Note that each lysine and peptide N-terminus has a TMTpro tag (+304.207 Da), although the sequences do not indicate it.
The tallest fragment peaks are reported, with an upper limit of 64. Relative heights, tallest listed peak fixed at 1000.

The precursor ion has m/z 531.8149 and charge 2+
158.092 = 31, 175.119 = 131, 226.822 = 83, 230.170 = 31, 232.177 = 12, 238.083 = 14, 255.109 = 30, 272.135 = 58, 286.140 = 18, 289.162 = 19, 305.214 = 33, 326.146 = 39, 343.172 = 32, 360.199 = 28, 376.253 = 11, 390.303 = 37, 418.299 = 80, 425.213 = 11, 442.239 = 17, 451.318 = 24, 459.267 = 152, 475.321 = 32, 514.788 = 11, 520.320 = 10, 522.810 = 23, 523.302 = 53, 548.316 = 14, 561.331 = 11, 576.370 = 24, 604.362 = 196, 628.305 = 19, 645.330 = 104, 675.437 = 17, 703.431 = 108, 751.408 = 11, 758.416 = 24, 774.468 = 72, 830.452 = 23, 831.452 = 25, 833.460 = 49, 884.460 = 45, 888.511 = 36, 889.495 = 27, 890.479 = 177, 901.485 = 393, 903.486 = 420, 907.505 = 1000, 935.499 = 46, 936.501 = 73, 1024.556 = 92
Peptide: IGEVANR (0.99)
Elemental formula: C39[13C]7H80N12[15N]2O14; Calculated mass: 1061.6154 Da; Error: -0.1 ppm; Explained intensity: 33%; Neutral mass: 1061.615 Da
Fragment ions:
158.092 = 31 "y1-NH3", 175.119 = 131 "y1", 226.822 = 83 "none", 230.170 = 31 "none", 232.177 = 12 "none", 238.083 = 14 "none", 255.109 = 30 "none", 272.135 = 58 "y2-NH3", 286.140 = 18 "int GEV", 289.162 = 19 "y2", 305.214 = 33 "tag ion", 326.146 = 39 "none", 343.172 = 32 "y3-NH3", 360.199 = 28 "y3", 376.253 = 11 "none", 390.303 = 37 "a1", 418.299 = 80 "b1", 425.213 = 11 "none", 442.239 = 17 "y4-NH3", 451.318 = 24 "none", 459.267 = 152 "y4", 475.321 = 32 "b2", 514.788 = 11 "none", 520.320 = 10 "none", 522.810 = 23 "parent-H2O 2+", 523.302 = 53 "parent-NH3 2+", 548.316 = 14 "none", 561.331 = 11 "none", 576.370 = 24 "a3", 604.362 = 196 "b3", 628.305 = 19 "y6-NH3", 645.330 = 104 "y6", 675.437 = 17 "a4", 703.431 = 108 "b4", 751.408 = 11 "none", 758.416 = 24 "none", 774.468 = 72 "b5", 830.452 = 23 "none", 831.452 = 25 "none", 833.460 = 49 "none", 884.460 = 45 "none", 888.511 = 36 "b6", 889.495 = 27 "none", 890.479 = 177 "none", 901.485 = 393 "none", 903.486 = 420 "none", 907.505 = 1000 "none", 935.499 = 46 "none", 936.501 = 73 "none", 1024.556 = 92 "none"

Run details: The proteins were cleaved with trypsin. The instrument used was Orbitrap Fusion Lumos.